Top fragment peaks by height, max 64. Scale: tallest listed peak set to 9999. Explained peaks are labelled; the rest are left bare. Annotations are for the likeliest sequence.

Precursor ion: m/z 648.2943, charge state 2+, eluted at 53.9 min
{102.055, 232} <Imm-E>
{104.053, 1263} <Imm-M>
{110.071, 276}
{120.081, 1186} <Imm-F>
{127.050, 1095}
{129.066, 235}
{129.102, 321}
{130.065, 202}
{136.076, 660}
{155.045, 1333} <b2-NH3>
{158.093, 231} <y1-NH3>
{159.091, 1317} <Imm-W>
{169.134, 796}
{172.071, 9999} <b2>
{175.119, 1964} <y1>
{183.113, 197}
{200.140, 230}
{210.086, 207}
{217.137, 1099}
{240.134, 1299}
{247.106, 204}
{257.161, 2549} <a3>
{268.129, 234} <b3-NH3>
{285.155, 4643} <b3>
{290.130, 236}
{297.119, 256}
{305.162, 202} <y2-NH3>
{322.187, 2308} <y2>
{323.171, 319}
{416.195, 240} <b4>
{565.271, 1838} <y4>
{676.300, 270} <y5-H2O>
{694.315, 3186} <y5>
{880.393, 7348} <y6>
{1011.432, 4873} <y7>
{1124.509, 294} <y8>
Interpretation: GNIMWENEFR
Match confidence: 0.99
Elemental formula: C57H82N16O17S | Calculated mass: 1294.5765 Da | Intensity explained: 86%

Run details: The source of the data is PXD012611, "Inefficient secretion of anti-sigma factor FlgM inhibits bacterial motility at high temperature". The sample comes from Escherichia coli. The sample: run type: fraction series; material: cells; pool: peptides of all growth temperatures (37°C and 42°C); extract: high pH reversed-phase peptide fraction. Proteolysis was carried out with trypsin. The instrument was Q Exactive.